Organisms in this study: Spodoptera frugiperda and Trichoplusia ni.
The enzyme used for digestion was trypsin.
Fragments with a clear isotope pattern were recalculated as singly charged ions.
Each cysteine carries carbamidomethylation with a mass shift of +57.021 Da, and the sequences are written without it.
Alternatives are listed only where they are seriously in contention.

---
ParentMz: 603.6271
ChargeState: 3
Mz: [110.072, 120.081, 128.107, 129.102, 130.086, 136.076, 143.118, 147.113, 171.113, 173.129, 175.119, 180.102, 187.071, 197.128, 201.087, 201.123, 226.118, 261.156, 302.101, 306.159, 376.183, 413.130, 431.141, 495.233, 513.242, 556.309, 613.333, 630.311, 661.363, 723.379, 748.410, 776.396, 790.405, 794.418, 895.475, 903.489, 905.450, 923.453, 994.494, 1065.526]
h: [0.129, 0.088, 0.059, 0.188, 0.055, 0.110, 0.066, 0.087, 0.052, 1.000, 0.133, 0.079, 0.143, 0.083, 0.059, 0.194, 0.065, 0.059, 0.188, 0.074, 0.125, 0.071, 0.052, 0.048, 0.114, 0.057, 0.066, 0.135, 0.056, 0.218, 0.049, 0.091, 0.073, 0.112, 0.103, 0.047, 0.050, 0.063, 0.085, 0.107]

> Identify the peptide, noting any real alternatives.
SIEDGEIAAEAPLHN[Deamidated]GGK, confident

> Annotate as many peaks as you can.
y1 147.11, y3 261.16, y4 376.18, y5 513.24, y7 723.38, y8 794.42, y9 923.45, y10 994.49, y11 1065.53, b2 201.12, y1-H2O 129.10, y1-NH3 130.09, y9-H2O 905.45, a2 173.13, internal-GE 187.07, internal-AE 201.09, internal-EDG 302.10, internal-EDGE 431.14, Imm-H 110.07

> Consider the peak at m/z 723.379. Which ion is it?
You are looking at y7 at m/z 723.379, which corresponds to the last 7 residues (PLHNGGK), charge 1+.

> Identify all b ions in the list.
b2.